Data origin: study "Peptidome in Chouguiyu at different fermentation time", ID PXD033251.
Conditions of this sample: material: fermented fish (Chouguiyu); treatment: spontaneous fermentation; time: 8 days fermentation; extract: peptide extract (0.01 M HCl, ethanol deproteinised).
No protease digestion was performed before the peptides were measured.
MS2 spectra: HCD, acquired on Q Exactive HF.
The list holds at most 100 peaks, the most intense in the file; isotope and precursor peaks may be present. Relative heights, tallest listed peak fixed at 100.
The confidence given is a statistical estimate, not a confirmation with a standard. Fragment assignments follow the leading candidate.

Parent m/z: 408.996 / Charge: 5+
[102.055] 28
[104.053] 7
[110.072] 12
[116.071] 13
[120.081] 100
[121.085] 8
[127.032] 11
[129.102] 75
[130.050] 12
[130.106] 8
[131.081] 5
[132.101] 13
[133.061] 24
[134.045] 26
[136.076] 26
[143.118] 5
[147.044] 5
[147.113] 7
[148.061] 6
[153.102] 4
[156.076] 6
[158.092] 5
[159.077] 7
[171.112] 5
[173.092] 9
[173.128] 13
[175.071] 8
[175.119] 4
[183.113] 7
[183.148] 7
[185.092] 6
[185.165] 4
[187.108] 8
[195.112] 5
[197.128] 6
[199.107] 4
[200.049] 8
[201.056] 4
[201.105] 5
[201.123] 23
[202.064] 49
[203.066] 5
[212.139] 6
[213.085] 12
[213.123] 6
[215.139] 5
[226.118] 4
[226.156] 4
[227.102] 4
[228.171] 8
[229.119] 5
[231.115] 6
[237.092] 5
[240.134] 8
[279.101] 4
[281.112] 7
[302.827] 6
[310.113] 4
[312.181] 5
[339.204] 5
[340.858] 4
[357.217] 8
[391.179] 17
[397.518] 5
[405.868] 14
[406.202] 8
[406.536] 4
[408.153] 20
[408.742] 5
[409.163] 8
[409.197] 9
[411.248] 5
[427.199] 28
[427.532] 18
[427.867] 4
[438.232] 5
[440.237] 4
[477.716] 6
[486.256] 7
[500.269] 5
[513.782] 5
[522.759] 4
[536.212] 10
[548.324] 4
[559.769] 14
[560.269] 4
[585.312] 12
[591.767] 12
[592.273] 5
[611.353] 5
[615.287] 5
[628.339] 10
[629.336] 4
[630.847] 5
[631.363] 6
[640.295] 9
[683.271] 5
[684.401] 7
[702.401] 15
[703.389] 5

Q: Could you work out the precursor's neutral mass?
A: 2039.944 Da, found by subtracting 1.00728 from the m/z and multiplying the difference by 5.

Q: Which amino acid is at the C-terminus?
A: A, alanine.

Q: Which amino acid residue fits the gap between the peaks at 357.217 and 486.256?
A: The observed gap, 129.039, agrees with the residue mass of glutamate (E), 129.043.

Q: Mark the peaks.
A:
120.08  Imm-F
427.20  y11^3
102.06  Imm-E
427.53  y11^3 isotope
559.77  y10-CH4SO^2
591.77  y10^2
110.07  Imm-H
640.30  y11^2
173.09  y2-CH4SO
228.17  b2
357.22  b3
121.09  Imm-F isotope
104.05  Imm-M
486.26  b4
477.72  y8^2
237.09  y2
592.27  y10^2 isotope
339.20  b3-H2O
615.29  b5
560.27  y10-CH4SO^2 isotope
427.87  y11^3 2nd isotope

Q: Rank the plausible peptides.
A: KVEEEFPDLSKHNNHM(+15.99)A
How sure: very high, 99%